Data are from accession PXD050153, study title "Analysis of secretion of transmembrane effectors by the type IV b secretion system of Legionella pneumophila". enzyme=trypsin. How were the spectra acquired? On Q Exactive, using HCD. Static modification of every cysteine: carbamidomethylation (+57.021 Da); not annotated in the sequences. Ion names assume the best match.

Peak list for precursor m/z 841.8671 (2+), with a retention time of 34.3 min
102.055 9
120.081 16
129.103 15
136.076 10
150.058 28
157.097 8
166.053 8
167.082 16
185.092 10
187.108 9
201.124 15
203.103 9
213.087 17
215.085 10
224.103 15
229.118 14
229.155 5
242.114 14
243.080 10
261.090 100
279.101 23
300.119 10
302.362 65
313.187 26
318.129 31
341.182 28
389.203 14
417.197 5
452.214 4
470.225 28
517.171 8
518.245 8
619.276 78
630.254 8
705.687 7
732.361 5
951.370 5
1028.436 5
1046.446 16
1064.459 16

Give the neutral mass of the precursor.
1681.720 Da. Working: subtract the proton mass 1.00728 from the m/z, then multiply by 2.

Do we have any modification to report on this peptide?
Negative.

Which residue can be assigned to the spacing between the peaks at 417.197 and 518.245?
Measured gap 101.048 versus residue mass 101.048: a match to threonine (T).

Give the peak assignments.
150.058 = y1, 279.101 = y2, 619.276 = y6, 732.361 = y7, 203.103 = b2, 318.129 = b3, 417.197 = b4, 518.245 = b5, 951.370 = b9, 1064.459 = b10, 261.090 = y2-H2O, 185.092 = b2-H2O, 300.119 = b3-H2O, 1046.446 = b10-H2O, 389.203 = a4, 129.103 = int GV-CO, 157.097 = int GV, 201.124 = int VT, 224.103 = int PSG-H2O, 229.118 = int DL, 242.114 = int PSG, 341.182 = int PSGV, 470.225 = int PSGVE, 102.055 = immonium E

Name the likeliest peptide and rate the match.
TTDVTGTCDLPSGVEM (almost certain)

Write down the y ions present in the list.
y1, y2, y6 and y7.

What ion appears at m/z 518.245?
m/z 518.245 is b5: the first 5 residues (TTDVT), charge 1+.

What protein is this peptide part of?
Elongation factor Tu (tuf1, Q5ZYP5), residues 337 to 352.